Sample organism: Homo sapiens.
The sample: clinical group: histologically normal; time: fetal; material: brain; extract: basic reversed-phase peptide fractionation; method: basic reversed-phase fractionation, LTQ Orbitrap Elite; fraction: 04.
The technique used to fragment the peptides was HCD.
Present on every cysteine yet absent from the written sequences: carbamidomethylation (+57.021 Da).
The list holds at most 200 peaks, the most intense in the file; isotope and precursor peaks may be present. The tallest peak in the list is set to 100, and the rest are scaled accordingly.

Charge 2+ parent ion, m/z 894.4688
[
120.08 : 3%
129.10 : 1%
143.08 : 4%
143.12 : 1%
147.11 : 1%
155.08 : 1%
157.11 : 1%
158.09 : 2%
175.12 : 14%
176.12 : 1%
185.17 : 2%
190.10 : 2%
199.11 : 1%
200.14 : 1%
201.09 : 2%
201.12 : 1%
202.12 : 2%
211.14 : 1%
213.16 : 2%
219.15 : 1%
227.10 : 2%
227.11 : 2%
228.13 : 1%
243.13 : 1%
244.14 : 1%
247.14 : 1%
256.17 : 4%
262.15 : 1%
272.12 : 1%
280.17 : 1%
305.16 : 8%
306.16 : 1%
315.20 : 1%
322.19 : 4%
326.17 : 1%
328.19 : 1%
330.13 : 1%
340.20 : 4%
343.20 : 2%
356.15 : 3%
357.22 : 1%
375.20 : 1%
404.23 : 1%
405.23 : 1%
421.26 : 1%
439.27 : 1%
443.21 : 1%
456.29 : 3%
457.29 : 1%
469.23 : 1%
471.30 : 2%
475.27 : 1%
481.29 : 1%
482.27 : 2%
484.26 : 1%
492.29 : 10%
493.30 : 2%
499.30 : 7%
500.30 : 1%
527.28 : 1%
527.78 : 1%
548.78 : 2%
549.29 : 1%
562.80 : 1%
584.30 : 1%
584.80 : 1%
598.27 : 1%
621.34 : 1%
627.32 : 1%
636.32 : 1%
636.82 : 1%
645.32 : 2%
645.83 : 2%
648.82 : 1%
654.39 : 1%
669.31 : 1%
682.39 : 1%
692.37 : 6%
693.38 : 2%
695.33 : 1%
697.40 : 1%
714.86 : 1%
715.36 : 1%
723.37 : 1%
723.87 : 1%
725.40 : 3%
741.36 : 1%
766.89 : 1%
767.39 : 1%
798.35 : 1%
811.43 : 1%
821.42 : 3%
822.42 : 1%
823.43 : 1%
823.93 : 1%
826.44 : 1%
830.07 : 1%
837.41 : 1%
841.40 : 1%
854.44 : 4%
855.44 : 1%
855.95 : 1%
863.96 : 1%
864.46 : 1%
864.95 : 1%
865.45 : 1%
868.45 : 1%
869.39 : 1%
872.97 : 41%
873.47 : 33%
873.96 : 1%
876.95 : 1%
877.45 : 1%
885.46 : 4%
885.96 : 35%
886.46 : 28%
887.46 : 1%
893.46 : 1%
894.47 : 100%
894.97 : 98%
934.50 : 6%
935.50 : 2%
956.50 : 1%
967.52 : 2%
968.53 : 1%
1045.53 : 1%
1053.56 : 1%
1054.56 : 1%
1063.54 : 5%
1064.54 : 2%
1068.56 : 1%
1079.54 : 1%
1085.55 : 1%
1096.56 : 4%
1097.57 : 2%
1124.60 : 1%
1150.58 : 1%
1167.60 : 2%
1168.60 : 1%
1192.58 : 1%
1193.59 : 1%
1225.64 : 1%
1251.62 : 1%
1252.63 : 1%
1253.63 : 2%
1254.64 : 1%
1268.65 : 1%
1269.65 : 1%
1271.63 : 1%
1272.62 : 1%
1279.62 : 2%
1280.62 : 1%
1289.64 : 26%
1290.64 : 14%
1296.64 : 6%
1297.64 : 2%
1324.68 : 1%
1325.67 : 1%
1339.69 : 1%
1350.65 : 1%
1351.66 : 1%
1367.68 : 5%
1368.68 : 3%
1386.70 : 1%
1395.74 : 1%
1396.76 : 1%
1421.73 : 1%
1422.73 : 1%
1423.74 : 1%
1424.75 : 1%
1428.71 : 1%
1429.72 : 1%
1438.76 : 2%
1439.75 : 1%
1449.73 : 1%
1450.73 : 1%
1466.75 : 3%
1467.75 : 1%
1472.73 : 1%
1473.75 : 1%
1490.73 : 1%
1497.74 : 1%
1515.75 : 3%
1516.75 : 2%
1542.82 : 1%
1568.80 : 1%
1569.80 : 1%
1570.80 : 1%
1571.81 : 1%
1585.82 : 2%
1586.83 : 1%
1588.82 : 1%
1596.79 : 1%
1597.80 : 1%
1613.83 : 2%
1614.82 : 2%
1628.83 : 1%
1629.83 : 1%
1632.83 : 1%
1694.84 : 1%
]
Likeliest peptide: [Carbamyl]-VLSRPEELEAEAVFR [almost certain]
PTMs: carbamylation on the N-terminus
Molecular formula: C78H126N22O26
Backbone bonds with an ion: 14 of 14
Protein match: Dihydropyrimidinase-related protein 3 (DPYSL3, Q14195)
Taxon: Homo sapiens
Matched peaks: {"120.08": "Imm-F", "143.08": "b(1)", "157.11": "y(1)-H2O", "158.09": "y(1)-NH3", "175.12": "y(1)", "176.12": "y(1) M+1", "199.11": "PE-CO internal", "201.09": "EA internal", "201.12": "LS internal", "219.15": "VF-CO internal", "227.10": "PE internal", "243.13": "EL internal", "244.14": "SR internal", "247.14": "VF internal", "256.17": "b(2)", "272.12": "AEA internal", "305.16": "y(2)-NH3", "306.16": "y(2)-NH3 M+1", "315.20": "a(3)", "322.19": "y(2)", "330.13": "EAE internal", "343.20": "b(3)", "356.15": "PEE internal", "357.22": "LSR internal", "404.23": "y(3)-NH3", "405.23": "y(3)-NH3 M+1", "421.26": "y(3)", "443.21": "ELEA internal", "469.23": "PEEL internal", "471.30": "a(4)", "475.27": "y(4)-NH3", "481.29": "b(4)-H2O", "482.27": "b(4)-NH3", "484.26": "b(8) 2+", "492.29": "y(4)", "493.30": "y(4) M+1", "499.30": "b(4)", "500.30": "b(4) M+1", "548.78": "b(9) 2+", "549.29": "b(9) 2+ M+1", "584.30": "b(10) 2+", "584.80": "b(10) 2+ M+1", "598.27": "PEELE internal", "621.34": "y(5)", "636.32": "y(11)-H2O 2+", "636.82": "y(11)-H2O 2+ M+1", "645.32": "y(11) 2+", "645.83": "y(11) 2+ M+1", "648.82": "b(11) 2+", "669.31": "PEELEA internal", "692.37": "y(6)", "693.38": "y(6) M+1", "697.40": "a(6)", "714.86": "y(12)-NH3 2+", "715.36": "y(12)-NH3 2+ M+1", "723.37": "y(12) 2+", "723.87": "y(12) 2+ M+1", "725.40": "b(6)", "766.89": "y(13) 2+", "767.39": "y(13) 2+ M+1", "821.42": "y(7)", "822.42": "y(7) M+1", "823.43": "y(14) 2+", "823.93": "y(14) 2+ M+1", "826.44": "a(7)", "837.41": "b(7)-NH3", "854.44": "b(7)", "855.44": "b(7) M+1", "885.46": "prec-H2O 2+", "885.96": "prec-NH3 2+", "886.46": "prec-NH3 2+ M+1", "894.47": "prec 2+", "894.97": "prec 2+ M+1", "934.50": "y(8)", "935.50": "y(8) M+1", "967.52": "b(8)", "968.53": "b(8) M+1", "1045.53": "y(9)-H2O", "1063.54": "y(9)", "1064.54": "y(9) M+1", "1068.56": "a(9)", "1079.54": "b(9)-NH3", "1096.56": "b(9)", "1097.57": "b(9) M+1", "1150.58": "b(10)-NH3", "1167.60": "b(10)", "1168.60": "b(10) M+1", "1192.58": "y(10)", "1193.59": "y(10) M+1", "1268.65": "a(11)", "1269.65": "a(11) M+1", "1271.63": "y(11)-H2O", "1272.62": "y(11)-NH3", "1279.62": "b(11)-NH3", "1280.62": "b(11)-NH3 M+1", "1289.64": "y(11)", "1290.64": "y(11) M+1", "1296.64": "b(11)", "1297.64": "b(11) M+1", "1339.69": "a(12)", "1350.65": "b(12)-NH3", "1351.66": "b(12)-NH3 M+1", "1367.68": "b(12)", "1368.68": "b(12) M+1", "1428.71": "y(12)-NH3", "1438.76": "a(13)", "1439.75": "a(13) M+1", "1449.73": "b(13)-NH3", "1450.73": "b(13)-NH3 M+1", "1466.75": "b(13)", "1467.75": "b(13) M+1", "1515.75": "y(13)-NH3", "1516.75": "y(13)-NH3 M+1", "1585.82": "a(14)", "1586.83": "a(14) M+1", "1596.79": "b(14)-NH3", "1597.80": "b(14)-NH3 M+1", "1613.83": "b(14)", "1614.82": "b(14) M+1", "1628.83": "y(14)-NH3", "1629.83": "y(14)-NH3 M+1"}